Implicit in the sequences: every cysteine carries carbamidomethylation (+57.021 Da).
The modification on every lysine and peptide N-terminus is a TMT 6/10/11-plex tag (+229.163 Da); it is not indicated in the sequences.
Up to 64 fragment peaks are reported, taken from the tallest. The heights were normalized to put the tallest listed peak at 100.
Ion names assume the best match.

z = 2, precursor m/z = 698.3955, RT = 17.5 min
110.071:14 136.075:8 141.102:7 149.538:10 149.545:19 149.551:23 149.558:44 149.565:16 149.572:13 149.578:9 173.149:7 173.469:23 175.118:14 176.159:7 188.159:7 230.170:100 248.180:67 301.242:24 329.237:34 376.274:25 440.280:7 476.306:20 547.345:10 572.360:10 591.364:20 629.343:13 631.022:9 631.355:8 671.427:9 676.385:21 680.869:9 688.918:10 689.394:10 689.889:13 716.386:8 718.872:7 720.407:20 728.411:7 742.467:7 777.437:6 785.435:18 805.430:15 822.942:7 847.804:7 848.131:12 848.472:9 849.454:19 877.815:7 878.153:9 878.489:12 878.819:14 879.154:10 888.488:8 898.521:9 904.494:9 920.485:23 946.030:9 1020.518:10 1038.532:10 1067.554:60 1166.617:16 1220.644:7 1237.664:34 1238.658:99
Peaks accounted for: 376.274 (y1 +K), 591.364 (y3 +SQ), 720.407 (y4 +E), 849.454 (y5 +E), 920.485 (y6 +A), 1067.554 (y7 +F), 329.237 (b1 +V), 476.306 (b2 +F), 547.345 (b3 +A), 676.385 (b4 +E), 805.430 (b5 +E), 1020.518 (b7 +SQ), 301.242 (a1), 777.437 (a5), 689.394 (prec-18(2+)), 689.889 (prec-17(2+)), 230.170 (cleaved tag)
Match: VFAEESQK
ID confidence: firm
Formula: C57[13C]8H104N12[15N]2O19; Error: -3.3 ppm; Explained intensity: 38%; Backbone bonds with an ion: 6 of 7; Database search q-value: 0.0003; Protein match: Vacuolar membrane-associated protein IML1 (CTHT_0033540, G0S5T4); Position in protein: 2151-2158; Protein's organism: Chaetomium thermophilum; Order taken from the database: S6-Q7

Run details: The biological material was derived from Thermochaetoides thermophila. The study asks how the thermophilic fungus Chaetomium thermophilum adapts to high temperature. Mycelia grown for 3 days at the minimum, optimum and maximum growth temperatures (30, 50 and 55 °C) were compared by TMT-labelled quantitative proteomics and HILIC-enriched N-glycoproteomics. Sample conditions: strain: CGMCC 3.17990; material: mycelium; medium: CCM medium; time: 3 days growth; temperature: 30, 50 and 55 °C mixed in one TMT set; fraction: 12. Protein cleavage by trypsin. These are HCD spectra acquired on Q Exactive Plus.